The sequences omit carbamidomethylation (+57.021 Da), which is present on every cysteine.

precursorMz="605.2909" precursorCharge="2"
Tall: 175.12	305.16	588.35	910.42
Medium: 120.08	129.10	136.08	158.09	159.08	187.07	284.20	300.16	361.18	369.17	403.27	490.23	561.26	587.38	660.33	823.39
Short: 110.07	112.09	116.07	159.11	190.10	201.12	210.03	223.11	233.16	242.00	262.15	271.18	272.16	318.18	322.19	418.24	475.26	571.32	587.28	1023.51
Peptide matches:
- DAISYVAEGER - confident, 99%
PTMs: none
Calculated mass: 1208.5673 Da
Precursor mass error: -0.1 ppm
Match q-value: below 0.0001
From protein: Sodium/hydrogen exchanger 3 (Slc9a3, G3X939)
Neutral mass: 1208.567 Da
Marked peaks: 910.42 = y8, 175.12 = y1, 660.33 = y6, 823.39 = y7, 561.26 = y5, 187.07 = b2, 361.18 = y3, 159.08 = a2, 136.08 = Imm-Y, 158.09 = y1-NH3, 300.16 = b3, 369.17 = b4-H2O, 490.23 = y4, 1023.51 = y9, 201.12 = int(IS), 272.16 = a3, 112.09 = Imm-R-NH3

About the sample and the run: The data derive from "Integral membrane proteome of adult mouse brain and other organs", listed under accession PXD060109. organism=Mus musculus. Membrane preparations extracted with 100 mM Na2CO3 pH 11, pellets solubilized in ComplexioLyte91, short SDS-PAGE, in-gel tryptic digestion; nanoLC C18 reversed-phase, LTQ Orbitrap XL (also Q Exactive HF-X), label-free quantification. Experimental condition: genotype: wild type; material: kidney; extract: integral membrane fraction (carbonate-extracted); time: adult. The proteins were cleaved with trypsin.